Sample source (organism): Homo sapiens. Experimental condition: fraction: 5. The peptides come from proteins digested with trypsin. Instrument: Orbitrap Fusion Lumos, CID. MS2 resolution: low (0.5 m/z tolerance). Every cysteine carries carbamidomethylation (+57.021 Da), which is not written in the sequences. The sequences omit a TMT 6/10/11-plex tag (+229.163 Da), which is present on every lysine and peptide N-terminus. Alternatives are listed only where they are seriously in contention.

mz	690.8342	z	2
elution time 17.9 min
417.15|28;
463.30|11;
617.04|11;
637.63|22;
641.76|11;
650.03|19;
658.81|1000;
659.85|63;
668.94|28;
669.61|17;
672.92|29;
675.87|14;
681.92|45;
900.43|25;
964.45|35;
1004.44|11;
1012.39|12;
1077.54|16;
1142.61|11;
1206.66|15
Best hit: M[Oxidation]SEQQDLER
Estimated confidence: 90%
Modified residues: oxidation on M1
Monoisotopic mass: 1379.6554 Da
Explained intensity: 10%
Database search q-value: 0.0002
Measured neutral mass: 1379.654 Da
Order not fixed by the main ion series: M1-D6, E8-R9
Marked peaks:
- y3, 417.15
- prec-H2O 2+, 681.92
- y7-NH3, 900.43
- b6, 964.45
- b7, 1077.54